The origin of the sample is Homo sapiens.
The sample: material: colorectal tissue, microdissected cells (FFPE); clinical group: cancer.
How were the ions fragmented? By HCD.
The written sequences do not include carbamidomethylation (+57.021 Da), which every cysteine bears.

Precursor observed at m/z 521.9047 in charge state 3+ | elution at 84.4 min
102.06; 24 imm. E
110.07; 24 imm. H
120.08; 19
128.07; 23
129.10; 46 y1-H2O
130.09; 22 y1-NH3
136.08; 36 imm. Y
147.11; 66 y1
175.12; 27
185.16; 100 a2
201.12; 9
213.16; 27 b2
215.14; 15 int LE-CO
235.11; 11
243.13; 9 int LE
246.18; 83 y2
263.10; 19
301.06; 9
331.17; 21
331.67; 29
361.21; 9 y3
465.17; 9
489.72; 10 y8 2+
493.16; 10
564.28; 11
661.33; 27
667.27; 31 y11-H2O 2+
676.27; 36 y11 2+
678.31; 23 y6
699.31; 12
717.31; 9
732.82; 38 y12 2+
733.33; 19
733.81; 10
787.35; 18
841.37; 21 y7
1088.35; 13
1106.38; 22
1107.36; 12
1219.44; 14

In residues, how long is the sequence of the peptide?
Peptide length = 13 residues.

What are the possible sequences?
VLEEDHYGMEDVK
Assignment confidence: 99%
Lower-ranked matches: none close

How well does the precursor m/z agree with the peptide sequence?
The error is 0.0 ppm, given a calculated m/z of 521.9047.